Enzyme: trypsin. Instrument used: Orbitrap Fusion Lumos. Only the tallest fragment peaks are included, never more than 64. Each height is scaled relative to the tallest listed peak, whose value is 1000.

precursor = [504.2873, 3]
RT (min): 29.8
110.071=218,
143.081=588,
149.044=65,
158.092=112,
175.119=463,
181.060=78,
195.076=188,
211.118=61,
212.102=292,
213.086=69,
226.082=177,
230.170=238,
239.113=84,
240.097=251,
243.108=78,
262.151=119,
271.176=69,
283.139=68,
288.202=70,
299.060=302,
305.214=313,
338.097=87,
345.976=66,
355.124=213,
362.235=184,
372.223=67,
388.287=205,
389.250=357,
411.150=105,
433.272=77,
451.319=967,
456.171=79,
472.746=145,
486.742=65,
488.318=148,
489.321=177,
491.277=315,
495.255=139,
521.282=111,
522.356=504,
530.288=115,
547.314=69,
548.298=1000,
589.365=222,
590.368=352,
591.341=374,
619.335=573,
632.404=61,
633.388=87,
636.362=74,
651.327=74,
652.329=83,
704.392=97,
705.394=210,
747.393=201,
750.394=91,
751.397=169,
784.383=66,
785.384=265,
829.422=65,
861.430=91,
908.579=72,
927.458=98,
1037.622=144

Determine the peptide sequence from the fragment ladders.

Given a precursor m/z of 504.2873 and a charge of 3+, the neutral mass equals 1509.840 Da.

The b-ion series, read from the N-terminus, with a start of 1.007 (one proton):
b1 362.235: +361.228 = G with the terminal +304.21
b2 491.277: +129.042 = E
b3 548.298: +57.021 = G
b4 619.335: +71.037 = A
b5 747.393: +128.058 = Q
b6 861.430: +114.037 = N
Going from the last b ion to the whole peptide (MH+ minus water): 631.41 = a gap of unknown composition

Combined: (+304.21)-GEGAQN(631.41 Da). These steps give only the mass of each gap.

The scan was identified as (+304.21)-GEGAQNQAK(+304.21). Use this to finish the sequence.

631.41 Da is QAK(+304.21), whose residues add up to 631.398.
The whole peptide comes to 1509.840 Da, against 1509.840 measured.

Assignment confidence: 0.99
Matched peaks:
- whole tag, 305.214
- b1, 362.235
- y1, 451.319
- b2, 491.277
- y2, 522.356
- b3-H2O, 530.288
- b3, 548.298
- a4, 591.341
- b4, 619.335
- y3-H2O, 632.404
- y3-NH3, 633.388
- b5, 747.393
- b6, 861.430